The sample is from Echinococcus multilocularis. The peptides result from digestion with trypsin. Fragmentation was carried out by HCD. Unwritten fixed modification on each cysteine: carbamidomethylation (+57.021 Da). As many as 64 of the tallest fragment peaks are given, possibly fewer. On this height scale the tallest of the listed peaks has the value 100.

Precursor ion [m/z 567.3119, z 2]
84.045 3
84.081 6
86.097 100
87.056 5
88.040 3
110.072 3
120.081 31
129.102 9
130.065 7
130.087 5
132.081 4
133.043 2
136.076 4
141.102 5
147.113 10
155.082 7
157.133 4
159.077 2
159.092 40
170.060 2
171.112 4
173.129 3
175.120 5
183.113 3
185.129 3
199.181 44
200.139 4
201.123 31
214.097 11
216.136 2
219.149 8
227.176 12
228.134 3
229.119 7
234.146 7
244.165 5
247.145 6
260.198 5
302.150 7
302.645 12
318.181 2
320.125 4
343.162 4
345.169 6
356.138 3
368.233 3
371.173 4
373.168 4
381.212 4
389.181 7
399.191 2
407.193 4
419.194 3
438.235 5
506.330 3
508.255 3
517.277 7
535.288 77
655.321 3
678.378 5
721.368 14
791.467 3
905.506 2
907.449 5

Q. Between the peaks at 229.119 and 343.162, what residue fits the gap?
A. Peak-to-peak difference 114.043; matches asparagine (N), residue mass 114.043.

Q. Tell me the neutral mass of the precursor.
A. That works out to 1132.609 Da: (m/z − 1.00728) × 2.

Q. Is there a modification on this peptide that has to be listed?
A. No, none to report.

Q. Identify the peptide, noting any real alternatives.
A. DLNLGDFVIK, 0.99

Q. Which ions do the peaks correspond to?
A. imm. K-NH3 (84.081); imm. L/I (86.097); imm. N (87.056); a1 (88.040); imm. F (120.081); y1-H2O (129.102); y1-NH3 (130.087); y1 (147.113); a2 (201.123); b2 (229.119); y2 (260.198); int(GDF) (320.125); b3 (343.162); int(GDFV) (419.194); b4-H2O (438.235); y4 (506.330); y6 (678.378); y7 (791.467); y8 (905.506)

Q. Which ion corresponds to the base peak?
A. Ion: imm. L/I. m/z: 86.097. Corresponds to the immonium ion of leucine or isoleucine.

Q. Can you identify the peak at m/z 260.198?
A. At m/z 260.198 the ion is y2, which denotes the last 2 residues (IK), charge 1+.

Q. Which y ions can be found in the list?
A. y1, y2, y4, y6, y7 and y8.

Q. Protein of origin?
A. histidine--tRNA ligase (EmuJ_001008100, A0A068YCT0), residues 198 to 207.